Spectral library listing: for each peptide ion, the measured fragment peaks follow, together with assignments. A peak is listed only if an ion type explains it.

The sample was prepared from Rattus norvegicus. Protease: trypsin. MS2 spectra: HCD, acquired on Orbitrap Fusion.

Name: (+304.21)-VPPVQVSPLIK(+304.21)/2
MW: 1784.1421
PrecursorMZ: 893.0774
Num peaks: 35
167.118 12 int. PP-CO
169.133 21 int. PV-CO
195.113 19 int. PP
197.128 12 int. PV
228.134 17 int. VQ
294.181 78 int. PPV
298.176 20 int. SPL
305.214 267 tag ion
325.187 64 int. PVQ
376.288 505 a1+
404.283 999 b1+
422.240 239 int. PPVQ
424.255 22 int. PVQV
451.320 353 y1+
501.336 26 b2+
521.308 146 int. PPVQV
564.404 124 y2+
608.340 167 int. PPVQVS
642.913 14 y9++
677.487 33 y3+
682.434 13 y10-H2O++
691.440 554 y10++
697.456 15 b4+
774.540 376 y4+
825.515 18 b5+
861.572 232 y5+
924.582 22 b6+
960.640 68 y6+
1011.615 19 b7+
1071.673 25 y7-NH3+
1088.698 45 y7+
1187.765 16 y8+
1284.819 44 y9+
1363.864 12 y10-H2O+
1381.873 258 y10+
Assignment confidence: 99%

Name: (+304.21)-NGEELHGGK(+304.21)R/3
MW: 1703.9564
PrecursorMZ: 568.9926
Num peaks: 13
158.092 137 y1-NH3+
175.119 999 y1+
305.214 279 tag ion
361.236 129 y4++
419.257 140 b1+
486.307 276 y6++
550.828 169 y7++
605.322 114 b3+
704.438 171 y4-NH3+
721.463 129 y4+
734.365 326 b4+
847.450 181 b5+
858.524 134 y5+
Assignment confidence: 99%